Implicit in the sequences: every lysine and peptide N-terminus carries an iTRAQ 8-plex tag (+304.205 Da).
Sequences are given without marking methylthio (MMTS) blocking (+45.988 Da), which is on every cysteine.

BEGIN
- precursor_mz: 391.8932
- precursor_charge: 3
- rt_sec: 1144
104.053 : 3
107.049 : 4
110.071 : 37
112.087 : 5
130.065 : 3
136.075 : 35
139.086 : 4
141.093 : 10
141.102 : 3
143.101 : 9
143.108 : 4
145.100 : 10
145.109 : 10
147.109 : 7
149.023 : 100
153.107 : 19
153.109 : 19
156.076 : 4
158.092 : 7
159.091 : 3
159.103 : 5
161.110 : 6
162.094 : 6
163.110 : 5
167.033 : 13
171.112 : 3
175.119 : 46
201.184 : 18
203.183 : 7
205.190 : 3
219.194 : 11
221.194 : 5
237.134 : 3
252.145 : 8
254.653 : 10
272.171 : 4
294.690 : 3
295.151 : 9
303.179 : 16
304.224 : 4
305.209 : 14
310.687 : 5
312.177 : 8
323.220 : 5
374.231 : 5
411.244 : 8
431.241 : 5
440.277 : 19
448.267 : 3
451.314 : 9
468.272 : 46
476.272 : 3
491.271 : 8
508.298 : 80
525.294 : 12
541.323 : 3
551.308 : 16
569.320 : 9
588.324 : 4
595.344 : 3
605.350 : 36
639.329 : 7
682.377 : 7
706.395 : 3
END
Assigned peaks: y1 = 175.119; y2 = 312.177; y3 = 411.244; y4 = 508.298; y4^2 = 254.653; y5 = 605.350; y5^2 = 303.179; y6 = 706.395; b1 = 468.272; b2 = 569.320; y1-NH3 = 158.092; y2-NH3 = 295.151; y4-NH3 = 491.271; y5-NH3 = 588.324; b2-H2O = 551.308; a1 = 440.277; a2 = 541.323; internal VH = 237.134; internal PPVH = 431.241; Imm-H = 110.071; Imm-R-NH3 = 112.087; Imm-Y = 136.075; whole tag = 305.209
Suggested sequence: YTPPVHR
Est. probability: 0.99
PTMs: only the fixed ones
Elemental formula: C47[13C]7H84N15[15N]O13
Theoretical neutral mass: 1172.6609 Da
Matched intensity: 54%

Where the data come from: The sample was taken from Triticum aestivum. Conditions of this sample: strain: near-isogenic line pair qDSI.4B.1-8; material: flag leaf; time: 7 days after anthesis; fraction: 8. Peptides were generated by digestion with trypsin. MS/MS acquired on Q Exactive HF.